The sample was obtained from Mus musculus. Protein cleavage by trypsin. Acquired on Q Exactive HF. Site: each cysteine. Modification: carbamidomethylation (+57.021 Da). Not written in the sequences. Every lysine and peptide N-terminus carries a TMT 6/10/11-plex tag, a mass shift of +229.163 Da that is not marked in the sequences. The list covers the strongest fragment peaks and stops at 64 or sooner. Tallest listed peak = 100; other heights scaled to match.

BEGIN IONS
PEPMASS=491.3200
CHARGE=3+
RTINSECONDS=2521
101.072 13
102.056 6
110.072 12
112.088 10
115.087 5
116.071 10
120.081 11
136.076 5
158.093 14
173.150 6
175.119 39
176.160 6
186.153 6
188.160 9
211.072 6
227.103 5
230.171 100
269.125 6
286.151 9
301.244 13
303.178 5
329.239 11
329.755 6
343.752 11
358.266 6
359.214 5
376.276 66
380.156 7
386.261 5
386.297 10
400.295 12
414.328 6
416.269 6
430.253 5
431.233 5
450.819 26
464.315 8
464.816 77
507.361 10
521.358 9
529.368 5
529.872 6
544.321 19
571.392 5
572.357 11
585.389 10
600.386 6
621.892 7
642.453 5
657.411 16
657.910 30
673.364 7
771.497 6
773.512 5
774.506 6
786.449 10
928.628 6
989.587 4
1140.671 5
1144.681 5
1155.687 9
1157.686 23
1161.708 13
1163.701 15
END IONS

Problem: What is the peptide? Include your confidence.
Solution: VKLEIQQR [99%]

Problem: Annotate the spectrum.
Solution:
101.072: Q immonium
102.056: E immonium
112.088: R-NH3 immonium
158.093: y1-NH3
175.119: y1
230.171: whole tag
286.151: y2-NH3
301.244: a1
303.178: y2
329.239: b1
343.752: b2 2+
400.295: b3 2+
431.233: y3
464.816: b4 2+
521.358: b5 2+
544.321: y4
572.357: y7 2+
585.389: b6 2+
673.364: y5
786.449: y6
928.628: b4